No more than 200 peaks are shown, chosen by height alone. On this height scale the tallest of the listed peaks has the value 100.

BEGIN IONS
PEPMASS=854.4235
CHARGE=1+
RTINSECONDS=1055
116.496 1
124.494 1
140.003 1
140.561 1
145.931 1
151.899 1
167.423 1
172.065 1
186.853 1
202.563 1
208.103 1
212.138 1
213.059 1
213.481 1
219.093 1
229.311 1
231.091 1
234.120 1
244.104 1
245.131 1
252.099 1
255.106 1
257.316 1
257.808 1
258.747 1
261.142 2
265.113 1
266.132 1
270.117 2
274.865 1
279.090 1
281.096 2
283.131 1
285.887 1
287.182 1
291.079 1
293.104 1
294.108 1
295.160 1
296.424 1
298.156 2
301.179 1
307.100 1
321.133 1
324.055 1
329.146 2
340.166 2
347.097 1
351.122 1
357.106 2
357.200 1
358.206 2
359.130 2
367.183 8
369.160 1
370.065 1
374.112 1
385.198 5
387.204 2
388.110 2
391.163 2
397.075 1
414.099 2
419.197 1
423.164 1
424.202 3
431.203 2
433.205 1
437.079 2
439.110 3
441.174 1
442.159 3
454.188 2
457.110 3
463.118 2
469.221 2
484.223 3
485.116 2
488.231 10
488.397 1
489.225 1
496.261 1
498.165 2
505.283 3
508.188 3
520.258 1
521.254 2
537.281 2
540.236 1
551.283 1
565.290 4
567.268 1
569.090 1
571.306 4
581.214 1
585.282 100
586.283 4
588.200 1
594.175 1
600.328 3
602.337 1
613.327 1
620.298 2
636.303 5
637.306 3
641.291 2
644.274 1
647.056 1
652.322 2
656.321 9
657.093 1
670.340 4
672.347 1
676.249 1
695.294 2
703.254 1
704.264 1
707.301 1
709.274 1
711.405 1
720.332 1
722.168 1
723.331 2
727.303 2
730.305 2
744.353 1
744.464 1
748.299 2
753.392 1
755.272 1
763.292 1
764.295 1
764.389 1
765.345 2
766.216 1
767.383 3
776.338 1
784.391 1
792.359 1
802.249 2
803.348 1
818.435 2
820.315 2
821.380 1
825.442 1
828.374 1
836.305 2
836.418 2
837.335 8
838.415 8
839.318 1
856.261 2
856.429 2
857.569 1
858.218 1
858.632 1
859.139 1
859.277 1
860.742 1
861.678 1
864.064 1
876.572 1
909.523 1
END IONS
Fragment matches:
488.231 → y5
585.282 → y6 +P
656.321 → y7 +A
753.392 → y8 +P
367.183 → b4
521.254 → b6 +PG
636.303 → b7 +D
723.331 → b8 +S
567.268 → y6-H2O
836.418 → prec-H2O
454.188 → internal PPGDS
586.283 → y6 iso1
637.306 → b7 iso1
Match: TPAPPGDSL
Reliability: 98%
PTMs: none
Share of listed intensity explained: 43%
Bond coverage: 7 of 8
From protein: Echinoderm microtubule-associated protein-like 3 (EML3, Q32P44)
Species: Homo sapiens
Precursor neutral mass: 853.416 Da
Order taken from the database: P5-G6

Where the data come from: Origin (species): Homo sapiens. Conditions of this sample: material: pleural effusion cells; clinical group: epithelioid malignant pleural mesothelioma; extract: HLA class I peptides (W6/32 immunoprecipitation). The peptides were analyzed without enzymatic digestion. Which instrument? Bruker Daltonics timsTOF series.